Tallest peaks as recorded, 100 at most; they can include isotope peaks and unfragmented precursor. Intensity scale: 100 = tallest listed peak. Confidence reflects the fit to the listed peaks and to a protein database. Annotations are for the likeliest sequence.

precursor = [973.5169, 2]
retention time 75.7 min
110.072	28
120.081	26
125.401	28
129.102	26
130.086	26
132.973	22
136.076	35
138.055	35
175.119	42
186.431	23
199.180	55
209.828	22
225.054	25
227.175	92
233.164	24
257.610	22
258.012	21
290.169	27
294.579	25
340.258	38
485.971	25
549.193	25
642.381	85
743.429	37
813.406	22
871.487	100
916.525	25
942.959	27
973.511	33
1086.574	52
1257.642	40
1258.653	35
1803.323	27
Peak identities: 290.169 [y2+ +E[Methyl]K] | 642.381 [y6+] | 743.429 [y7+ +T] | 871.487 [y9+ +GA] | 1086.574 [y11+ +SQ] | 1257.642 [y13+ +GN] | 227.175 [b2+ +LL] | 340.258 [b3+ +L] | 129.102 [y1-H2O+] | 130.086 [y1-NH3+] | 199.180 [a2+] | 973.511 [prec++] | 120.081 [imm(F)] | 1258.653 [y13+ 13C]
Ranked matches:
1) LLLFSDGNSQGATPAAIE[Methyl]K, probability 35%
Neutral mass: 1945.019 Da

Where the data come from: The sample comes from Homo sapiens. Sample conditions: material: lung tissue, laser capture microdissected; clinical group: idiopathic pulmonary fibrosis. Protein cleavage by trypsin. Mass spectrometer: Q Exactive HF. Fragmentation method: HCD.